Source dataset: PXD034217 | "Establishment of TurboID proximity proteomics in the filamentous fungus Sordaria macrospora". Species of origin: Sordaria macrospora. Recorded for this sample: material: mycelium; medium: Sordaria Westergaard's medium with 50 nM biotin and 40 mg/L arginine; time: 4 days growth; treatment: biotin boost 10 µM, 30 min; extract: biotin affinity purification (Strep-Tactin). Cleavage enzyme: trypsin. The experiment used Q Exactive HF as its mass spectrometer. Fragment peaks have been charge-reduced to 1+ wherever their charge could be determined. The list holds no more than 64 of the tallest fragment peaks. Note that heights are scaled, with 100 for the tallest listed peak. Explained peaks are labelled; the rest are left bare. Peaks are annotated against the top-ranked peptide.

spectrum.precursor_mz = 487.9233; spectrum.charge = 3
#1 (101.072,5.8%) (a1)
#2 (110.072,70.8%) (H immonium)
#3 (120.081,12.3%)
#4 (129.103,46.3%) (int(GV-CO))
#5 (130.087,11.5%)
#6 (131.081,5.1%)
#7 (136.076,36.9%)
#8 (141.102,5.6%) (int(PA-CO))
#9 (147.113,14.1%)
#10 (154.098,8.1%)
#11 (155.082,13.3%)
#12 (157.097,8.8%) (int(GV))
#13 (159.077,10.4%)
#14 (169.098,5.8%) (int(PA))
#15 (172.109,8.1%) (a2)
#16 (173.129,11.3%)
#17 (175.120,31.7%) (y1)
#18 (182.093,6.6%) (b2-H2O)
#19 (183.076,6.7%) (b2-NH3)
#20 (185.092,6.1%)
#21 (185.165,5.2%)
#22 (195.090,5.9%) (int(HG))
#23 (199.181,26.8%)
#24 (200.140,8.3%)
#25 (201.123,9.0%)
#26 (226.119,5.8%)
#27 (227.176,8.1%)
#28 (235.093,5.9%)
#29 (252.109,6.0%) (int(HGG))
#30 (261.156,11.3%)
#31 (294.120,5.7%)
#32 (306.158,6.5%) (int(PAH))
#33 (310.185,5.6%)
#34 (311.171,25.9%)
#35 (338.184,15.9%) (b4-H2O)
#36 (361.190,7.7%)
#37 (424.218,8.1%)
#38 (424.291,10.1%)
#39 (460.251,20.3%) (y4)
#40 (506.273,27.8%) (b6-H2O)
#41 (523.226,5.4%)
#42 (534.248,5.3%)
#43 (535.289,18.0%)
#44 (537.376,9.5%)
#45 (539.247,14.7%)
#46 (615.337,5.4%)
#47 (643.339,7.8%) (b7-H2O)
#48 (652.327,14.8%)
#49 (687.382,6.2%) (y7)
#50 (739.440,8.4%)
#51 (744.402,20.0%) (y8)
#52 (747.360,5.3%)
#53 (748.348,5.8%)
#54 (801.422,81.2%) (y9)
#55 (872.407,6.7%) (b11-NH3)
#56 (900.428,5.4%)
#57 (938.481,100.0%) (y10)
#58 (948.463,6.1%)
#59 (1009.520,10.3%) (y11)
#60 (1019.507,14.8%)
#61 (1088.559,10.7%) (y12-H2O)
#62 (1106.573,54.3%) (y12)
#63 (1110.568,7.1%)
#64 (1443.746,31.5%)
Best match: QAGVPAHGGGGIGLDR, 99%
Modifications: none
Elemental formula: C61H100N22O20
Mass error: -0.2 ppm
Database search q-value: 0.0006
From protein: Aspartate--tRNA ligase, cytoplasmic (SMACR_00193, A0A8S9A0Y6)
Taxon: Sordaria macrospora
Residues the ladder does not order: Q1-V4, G10-I12, G13-D15